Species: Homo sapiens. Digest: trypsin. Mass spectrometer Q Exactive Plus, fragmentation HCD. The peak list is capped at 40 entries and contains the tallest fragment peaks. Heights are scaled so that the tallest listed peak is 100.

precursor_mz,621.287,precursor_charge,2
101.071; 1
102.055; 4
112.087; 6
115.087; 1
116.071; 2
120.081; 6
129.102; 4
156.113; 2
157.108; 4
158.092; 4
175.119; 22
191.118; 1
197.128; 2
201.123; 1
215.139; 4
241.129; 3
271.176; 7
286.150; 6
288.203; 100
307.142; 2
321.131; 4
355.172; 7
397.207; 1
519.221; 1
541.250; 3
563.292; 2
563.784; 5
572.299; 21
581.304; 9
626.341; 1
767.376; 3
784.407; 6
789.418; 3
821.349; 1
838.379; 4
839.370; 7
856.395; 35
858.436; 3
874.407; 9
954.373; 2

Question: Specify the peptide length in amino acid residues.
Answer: The peptide has 9 residues.

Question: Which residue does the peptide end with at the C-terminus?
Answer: R, arginine.

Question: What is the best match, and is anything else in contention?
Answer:
- RES(+79.97)WISDIR: 0.98

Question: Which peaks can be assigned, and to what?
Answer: y2 288.203, b7-H3PO4 856.395, y1 175.119, prec-H3PO4++ 572.299, y2-NH3 271.176, b3-H3PO4 355.172, imm(R-NH3) 112.087, b2 286.150, y1-NH3 158.092, y1-H2O 157.108, imm(E) 102.055, b4-H3PO4 541.250, y6 789.418, b7 954.373, internal IS 201.123